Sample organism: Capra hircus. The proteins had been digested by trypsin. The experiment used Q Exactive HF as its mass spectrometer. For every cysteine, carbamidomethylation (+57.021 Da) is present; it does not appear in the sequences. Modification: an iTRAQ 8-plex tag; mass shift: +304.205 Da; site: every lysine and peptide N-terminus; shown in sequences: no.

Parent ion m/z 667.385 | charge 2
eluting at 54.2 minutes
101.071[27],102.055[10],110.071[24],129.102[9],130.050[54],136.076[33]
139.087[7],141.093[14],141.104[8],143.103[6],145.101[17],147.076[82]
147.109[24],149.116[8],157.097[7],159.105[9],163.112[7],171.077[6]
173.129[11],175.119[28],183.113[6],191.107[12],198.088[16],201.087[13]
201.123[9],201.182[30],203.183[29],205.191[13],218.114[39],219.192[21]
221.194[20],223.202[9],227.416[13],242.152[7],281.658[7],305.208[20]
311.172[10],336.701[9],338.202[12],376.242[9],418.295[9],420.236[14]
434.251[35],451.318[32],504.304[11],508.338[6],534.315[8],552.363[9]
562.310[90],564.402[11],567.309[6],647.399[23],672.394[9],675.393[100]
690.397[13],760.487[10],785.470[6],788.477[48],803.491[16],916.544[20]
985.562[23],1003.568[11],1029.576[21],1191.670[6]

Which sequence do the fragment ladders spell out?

Neutral mass 1332.755 Da (precursor m/z 667.385, 2+).

b ions read from the N-terminal end; the starting point is a proton (1.007):
b1 434.251: +433.244 = E with the terminal +304.21
b2 562.310: +128.059 = Q
b3 675.393: +113.083 = L/I
b4 788.477: +113.084 = L/I
b5 916.544: +128.067 = Q
b6 1003.568: +87.024 = S
Gap from the last b ion to MH+ - H2O: 312.18 = tentatively R + R

These steps get as far as EQLLQS<312.18>, leaving the gaps open. L is written for L/I.

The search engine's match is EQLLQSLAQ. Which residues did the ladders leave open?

The gap of 312.18 is LAQ, calculated 312.180.
Total: 1332.756 Da calculated, 1332.755 Da from the precursor.

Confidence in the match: near certain
Matched peaks: {"y1 +Q": 147.076, "y2 +A": 218.114, "b1 +E": 434.251, "b2 +Q": 562.310, "b3 +L": 675.393, "b4 +L": 788.477, "b5 +Q": 916.544, "b6 +S": 1003.568, "y1-NH3": 130.050, "y2-NH3": 201.087, "b6-H2O": 985.562, "a2": 534.315, "a3": 647.399, "a4": 760.487, "internal-SL-CO": 173.129, "internal-SL-H2O": 183.113, "internal-SL": 201.123, "imm. Q": 101.071, "imm. E": 102.055}